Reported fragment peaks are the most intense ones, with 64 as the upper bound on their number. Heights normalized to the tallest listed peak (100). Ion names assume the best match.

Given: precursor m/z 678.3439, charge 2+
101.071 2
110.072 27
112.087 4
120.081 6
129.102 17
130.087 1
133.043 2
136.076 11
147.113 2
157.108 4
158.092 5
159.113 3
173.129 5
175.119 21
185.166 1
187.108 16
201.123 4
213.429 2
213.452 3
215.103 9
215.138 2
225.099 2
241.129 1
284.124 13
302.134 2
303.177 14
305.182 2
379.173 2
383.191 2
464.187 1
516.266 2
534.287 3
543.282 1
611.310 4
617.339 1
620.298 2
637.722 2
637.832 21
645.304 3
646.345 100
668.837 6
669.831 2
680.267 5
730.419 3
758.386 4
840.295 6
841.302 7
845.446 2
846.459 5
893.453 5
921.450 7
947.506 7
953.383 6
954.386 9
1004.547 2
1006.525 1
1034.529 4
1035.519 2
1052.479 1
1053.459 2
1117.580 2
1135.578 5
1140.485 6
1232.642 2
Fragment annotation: 175.119 y1 +R, 516.266 b4, 645.304 b5 +E, 758.386 b6 +I, 921.450 b7 +Y, 1034.529 b8 +L, 157.108 y1-H2O, 158.092 y1-NH3, 1004.547 y8-CH4SO, 1135.578 y9-CH4SO, 893.453 a7, 646.345 precursor-CH4SO++, 669.831 precursor-NH3++, 112.087 imm R-NH3, 136.076 imm Y
Top hit: RMVEEIYLM[Oxidation]R (90%)
Error: -0.4 ppm
Share of listed intensity explained: 42%
Bonds covered: 6 of 9
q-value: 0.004
Source protein: Fibrinogen C-terminal domain-containing protein (DPMN_008971, A0A9D4RXT6)
Protein positions: 4-13
Neutral mass: 1354.673 Da

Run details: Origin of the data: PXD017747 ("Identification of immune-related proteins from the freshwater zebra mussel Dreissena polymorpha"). The sample was obtained from Dreissena polymorpha. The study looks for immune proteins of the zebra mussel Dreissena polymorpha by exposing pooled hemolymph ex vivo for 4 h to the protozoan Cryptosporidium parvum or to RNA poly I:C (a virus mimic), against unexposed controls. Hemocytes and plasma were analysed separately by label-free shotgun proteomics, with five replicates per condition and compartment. The protease here was trypsin. Instrument = Q Exactive HF.